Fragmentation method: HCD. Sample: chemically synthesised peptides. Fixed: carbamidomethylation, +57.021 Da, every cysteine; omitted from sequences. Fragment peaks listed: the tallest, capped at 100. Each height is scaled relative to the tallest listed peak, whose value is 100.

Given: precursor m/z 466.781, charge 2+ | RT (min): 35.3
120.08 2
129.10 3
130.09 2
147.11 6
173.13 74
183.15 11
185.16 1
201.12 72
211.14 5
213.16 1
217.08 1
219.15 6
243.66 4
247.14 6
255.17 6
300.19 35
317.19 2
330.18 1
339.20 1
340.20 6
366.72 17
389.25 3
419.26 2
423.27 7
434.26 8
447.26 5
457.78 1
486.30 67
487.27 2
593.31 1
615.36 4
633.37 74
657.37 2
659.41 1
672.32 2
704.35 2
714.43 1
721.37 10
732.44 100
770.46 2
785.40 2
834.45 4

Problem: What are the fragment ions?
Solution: 732.44 y7 | 633.37 y6 | 173.13 a2 | 201.12 b2 | 486.30 y5 | 300.19 b3 | 366.72 y7++ | 423.27 y8++ | 219.15 internal VF-CO | 247.14 internal VF | 147.11 y1 | 340.20 internal PGGK | 447.26 b4 | 243.66 y5++ | 129.10 y1-H2O | 389.25 y4 | 419.26 a4 | 130.09 y1-NH3 | 120.08 immonium F | 317.19 y6++ | 457.78 prec-H2O++ | 213.16 internal LV | 185.16 internal LV-CO

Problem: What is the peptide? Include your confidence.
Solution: SLVFPGGKK
How sure: confident

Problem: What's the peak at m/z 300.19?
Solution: Peak at m/z 300.19, assigned b3: the first 3 residues (SLV), charge 1+.

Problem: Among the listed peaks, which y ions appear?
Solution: y1, y4, y5, y6, y7 and y8.